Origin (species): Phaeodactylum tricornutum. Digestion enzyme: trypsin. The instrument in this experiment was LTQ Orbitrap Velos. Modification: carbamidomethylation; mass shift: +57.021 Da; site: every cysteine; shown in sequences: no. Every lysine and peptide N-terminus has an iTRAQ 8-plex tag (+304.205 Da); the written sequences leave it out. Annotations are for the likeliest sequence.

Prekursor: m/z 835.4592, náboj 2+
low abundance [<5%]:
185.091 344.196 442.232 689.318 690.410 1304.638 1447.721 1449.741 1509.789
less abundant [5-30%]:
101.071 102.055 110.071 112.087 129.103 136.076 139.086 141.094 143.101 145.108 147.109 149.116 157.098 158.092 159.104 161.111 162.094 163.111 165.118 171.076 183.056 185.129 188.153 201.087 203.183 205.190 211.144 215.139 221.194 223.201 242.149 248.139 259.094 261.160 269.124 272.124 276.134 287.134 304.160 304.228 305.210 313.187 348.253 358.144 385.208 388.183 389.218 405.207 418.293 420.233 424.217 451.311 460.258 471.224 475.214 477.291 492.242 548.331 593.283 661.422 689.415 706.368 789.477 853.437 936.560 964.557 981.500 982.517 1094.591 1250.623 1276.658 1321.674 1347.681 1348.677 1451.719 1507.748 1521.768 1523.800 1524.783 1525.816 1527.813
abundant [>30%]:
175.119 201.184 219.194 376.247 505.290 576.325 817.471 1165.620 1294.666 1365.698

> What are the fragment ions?
175.12: y1 +R, 304.16: y2 +E, 405.21: y3 +T, 492.24: y4 +S, 593.28: y5 +T, 706.37: y6 +L, 853.44: y7 +F, 981.50: y8 +Q, 1094.59: y9 +L, 1165.62: y10 +A, 1294.67: y11 +E, 376.25: b1 +A, 505.29: b2 +E, 576.33: b3 +A, 689.42: b4 +L, 817.47: b5 +Q, 964.56: b6 +F, 158.09: y1-NH3, 287.13: y2-NH3, 388.18: y3-NH3, 475.21: y4-NH3, 1276.66: y11-H2O, 348.25: a1, 477.29: a2, 548.33: a3, 661.42: a4, 789.48: a5, 313.19: internal-ALQ, 389.22: internal-LQF, 442.23: internal-EALQ, 460.26: internal-ALQF, 101.07: Imm-Q, 102.06: Imm-E, 112.09: Imm-R-NH3, 305.21: whole tag

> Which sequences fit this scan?
1. AEALQFLTSTER (0.99)

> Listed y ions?
y1, y2, y3, y4, y5, y6, y7, y8, y9, y10 and y11.

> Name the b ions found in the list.
b1, b2, b3, b4, b5 and b6.

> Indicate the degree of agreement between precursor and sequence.
The calculated m/z equals 835.4568; accordingly, the error equals +2.9 ppm.

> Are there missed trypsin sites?
Missed sites: 0.